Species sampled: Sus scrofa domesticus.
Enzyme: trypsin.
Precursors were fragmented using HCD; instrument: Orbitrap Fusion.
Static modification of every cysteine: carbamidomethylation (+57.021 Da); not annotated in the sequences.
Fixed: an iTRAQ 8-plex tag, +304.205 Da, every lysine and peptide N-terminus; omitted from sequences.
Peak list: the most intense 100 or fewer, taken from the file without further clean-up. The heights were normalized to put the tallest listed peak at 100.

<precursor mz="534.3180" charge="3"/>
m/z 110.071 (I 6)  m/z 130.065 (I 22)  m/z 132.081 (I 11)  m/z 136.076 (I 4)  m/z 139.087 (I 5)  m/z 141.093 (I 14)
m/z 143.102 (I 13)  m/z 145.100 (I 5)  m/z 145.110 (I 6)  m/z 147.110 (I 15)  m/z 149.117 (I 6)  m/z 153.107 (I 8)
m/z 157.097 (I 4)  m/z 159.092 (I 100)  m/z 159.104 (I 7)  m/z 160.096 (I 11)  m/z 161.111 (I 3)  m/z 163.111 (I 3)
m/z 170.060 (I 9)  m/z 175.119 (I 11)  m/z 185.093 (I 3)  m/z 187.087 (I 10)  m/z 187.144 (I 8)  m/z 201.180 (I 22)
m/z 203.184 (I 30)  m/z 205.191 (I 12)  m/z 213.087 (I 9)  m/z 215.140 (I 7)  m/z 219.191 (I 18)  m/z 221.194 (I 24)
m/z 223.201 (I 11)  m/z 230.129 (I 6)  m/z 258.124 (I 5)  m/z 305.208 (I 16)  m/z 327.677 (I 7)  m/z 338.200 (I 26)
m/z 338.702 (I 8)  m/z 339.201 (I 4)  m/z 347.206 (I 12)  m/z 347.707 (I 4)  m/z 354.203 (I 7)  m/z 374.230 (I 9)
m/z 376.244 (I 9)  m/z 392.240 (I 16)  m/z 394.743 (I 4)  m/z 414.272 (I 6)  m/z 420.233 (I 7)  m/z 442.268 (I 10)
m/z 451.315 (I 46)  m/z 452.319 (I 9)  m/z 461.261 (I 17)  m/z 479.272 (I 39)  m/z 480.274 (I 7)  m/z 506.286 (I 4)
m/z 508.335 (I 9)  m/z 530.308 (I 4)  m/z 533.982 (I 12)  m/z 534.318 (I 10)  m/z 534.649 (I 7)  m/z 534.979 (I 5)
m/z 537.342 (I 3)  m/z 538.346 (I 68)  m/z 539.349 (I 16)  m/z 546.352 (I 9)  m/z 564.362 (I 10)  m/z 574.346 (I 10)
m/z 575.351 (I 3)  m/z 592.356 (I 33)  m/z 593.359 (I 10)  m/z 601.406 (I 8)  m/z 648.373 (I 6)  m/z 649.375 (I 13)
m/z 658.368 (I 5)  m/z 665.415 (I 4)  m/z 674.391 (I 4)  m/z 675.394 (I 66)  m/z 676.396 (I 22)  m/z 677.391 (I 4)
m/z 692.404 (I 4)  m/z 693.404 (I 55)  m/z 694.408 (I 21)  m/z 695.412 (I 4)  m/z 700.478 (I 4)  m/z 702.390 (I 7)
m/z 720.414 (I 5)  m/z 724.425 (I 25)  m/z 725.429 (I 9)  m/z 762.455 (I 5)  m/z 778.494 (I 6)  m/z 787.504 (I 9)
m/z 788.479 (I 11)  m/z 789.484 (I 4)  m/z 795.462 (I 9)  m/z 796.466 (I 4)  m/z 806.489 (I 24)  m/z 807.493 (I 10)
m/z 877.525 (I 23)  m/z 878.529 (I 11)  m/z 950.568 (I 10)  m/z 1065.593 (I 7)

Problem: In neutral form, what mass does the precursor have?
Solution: Evaluating 3 × (m/z − 1.00728) gives 1599.932 Da.

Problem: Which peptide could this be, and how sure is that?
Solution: SSITLAWSK
Conf.: 99%

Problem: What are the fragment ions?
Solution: 159.092: imm. W | 160.096: imm. W M+1 | 187.144: int(IT-28) | 215.140: int(IT) | 230.129: int(AW-28) | 258.124: int(AW) | 354.203: y3-17(2+) | 392.240: b1 | 451.315: y1 | 452.319: y1 M+1 | 461.261: b2-18 | 479.272: b2 | 480.274: b2 M+1 | 534.318: precursor(3+) | 534.649: precursor(3+) M+1 | 534.979: precursor(3+) M+2 | 538.346: y2 | 539.349: y2 M+1 | 564.362: a3 | 574.346: b3-18 | 575.351: b3-18 M+1 | 592.356: b3 | 593.359: b3 M+1 | 675.394: b4-18 | 676.396: b4-18 M+1 | 693.404: b4 | 694.408: b4 M+1 | 695.412: b4 M+2 | 724.425: y3 | 725.429: y3 M+1 | 778.494: a5 | 788.479: b5-18 | 789.484: b5-18 M+1 | 795.462: y4 | 796.466: y4 M+1 | 806.489: b5 | 807.493: b5 M+1 | 877.525: b6 | 878.529: b6 M+1

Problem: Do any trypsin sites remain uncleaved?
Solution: None.

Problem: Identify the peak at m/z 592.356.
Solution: m/z 592.356 corresponds to b3, i.e. the first 3 residues (SSI), charge 1+.

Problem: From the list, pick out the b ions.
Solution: b1, b2, b3, b4, b5 and b6.

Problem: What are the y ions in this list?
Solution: y1, y2, y3 and y4.